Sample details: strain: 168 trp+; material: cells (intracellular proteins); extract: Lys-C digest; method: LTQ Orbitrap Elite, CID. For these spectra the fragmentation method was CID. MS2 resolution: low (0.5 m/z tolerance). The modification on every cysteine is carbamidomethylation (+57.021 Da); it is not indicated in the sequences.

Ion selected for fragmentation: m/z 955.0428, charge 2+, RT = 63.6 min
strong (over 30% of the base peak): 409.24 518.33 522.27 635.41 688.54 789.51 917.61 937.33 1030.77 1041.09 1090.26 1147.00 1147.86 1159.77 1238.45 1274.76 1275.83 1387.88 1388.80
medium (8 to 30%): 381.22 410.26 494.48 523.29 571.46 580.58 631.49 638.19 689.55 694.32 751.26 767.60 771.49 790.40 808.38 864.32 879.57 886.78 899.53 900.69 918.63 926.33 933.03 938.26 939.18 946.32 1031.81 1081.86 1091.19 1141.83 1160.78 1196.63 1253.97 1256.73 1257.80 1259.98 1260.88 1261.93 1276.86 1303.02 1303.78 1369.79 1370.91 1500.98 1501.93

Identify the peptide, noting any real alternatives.
1) [Gln->pyro-Glu]-QALLIIDEIQTGIGRTGK	confident, 99%

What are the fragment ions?
381.22: a4
409.24: b4
410.26: b4 iso1
494.48: a5
518.33: y5
522.27: b5
523.29: b5 iso1
580.58: y11 2+
631.49: y6
635.41: b6
638.19: y12 2+
688.54: y7
689.55: y7 iso1
751.26: y14 2+
771.49: y8-H2O
789.51: y8
790.40: y8 iso1
864.32: y16 2+
879.57: b8
899.53: y9-H2O or y17 2+
917.61: y9
918.63: y9 iso1
946.32: precursor-H2O 2+
1030.77: y10
1031.81: y10 iso1
1159.77: y11
1160.78: y11 iso1
1256.73: y12-H2O
1257.80: y12-NH3
1260.88: b12-H2O
1261.93: b12-H2O iso1
1274.76: y12
1275.83: y12 iso1
1369.79: y13-H2O
1370.91: y13-H2O iso1
1387.88: y13
1388.80: y13 iso1
1500.98: y14
1501.93: y14 iso1

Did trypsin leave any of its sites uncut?
1 altogether: after R15.

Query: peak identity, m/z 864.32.
The peak at m/z 864.32 comes from y16 2+, that is, the last 16 residues (LLIIDEIQTGIGRTGK), charge 2+.